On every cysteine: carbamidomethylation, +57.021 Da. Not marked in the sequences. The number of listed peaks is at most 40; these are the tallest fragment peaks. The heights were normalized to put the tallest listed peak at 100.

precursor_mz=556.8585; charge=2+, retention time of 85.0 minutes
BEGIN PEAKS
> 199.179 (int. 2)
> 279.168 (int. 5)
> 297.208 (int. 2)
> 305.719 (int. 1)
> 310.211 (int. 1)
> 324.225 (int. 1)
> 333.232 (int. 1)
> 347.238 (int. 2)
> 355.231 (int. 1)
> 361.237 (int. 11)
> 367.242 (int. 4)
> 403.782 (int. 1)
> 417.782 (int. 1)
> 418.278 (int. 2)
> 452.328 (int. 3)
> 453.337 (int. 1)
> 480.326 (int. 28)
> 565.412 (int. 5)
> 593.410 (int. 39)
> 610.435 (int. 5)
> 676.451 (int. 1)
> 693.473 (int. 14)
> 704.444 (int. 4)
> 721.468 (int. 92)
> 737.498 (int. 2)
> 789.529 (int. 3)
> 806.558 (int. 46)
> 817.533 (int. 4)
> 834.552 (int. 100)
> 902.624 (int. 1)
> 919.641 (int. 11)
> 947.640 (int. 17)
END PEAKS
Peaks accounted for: 279.17 (y2 +IF); 367.24 (b3 +RPL); 480.33 (b4 +I); 593.41 (b5 +L); 297.21 (b5++); 721.47 (b6 +Q); 361.24 (b6++); 834.55 (b7 +L); 417.78 (b7++); 947.64 (b8 +I); 704.44 (b6-NH3); 817.53 (b7-NH3); 565.41 (a5); 693.47 (a6); 806.56 (a7); 919.64 (a8); 324.23 (int. PLI); 355.23 (int. ILQ)
Interpretation: RPLILQLIF
Est. probability: 0.99
Could also be: n/a
Modified residues: none
Monoisotopic mass: 1111.7118 Da
Precursor mass error: -8.4 ppm
Matched intensity: 93%
Bond coverage: 6 of 8
Protein: Dynamin-2 (DNM2, P50570)
Protein positions: 67-75
Specificity: one end was not made by the enzyme
Stretches of unproven order: R1-L3

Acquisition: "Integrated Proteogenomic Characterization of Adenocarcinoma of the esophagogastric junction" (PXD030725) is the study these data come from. This one is from Homo sapiens. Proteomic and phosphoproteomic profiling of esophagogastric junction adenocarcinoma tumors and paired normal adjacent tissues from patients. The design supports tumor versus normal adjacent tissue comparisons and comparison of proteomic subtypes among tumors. Experimental condition: material: esophagogastric junction tissue. Enzymatic digestion was performed using trypsin. Instrument = autoflex.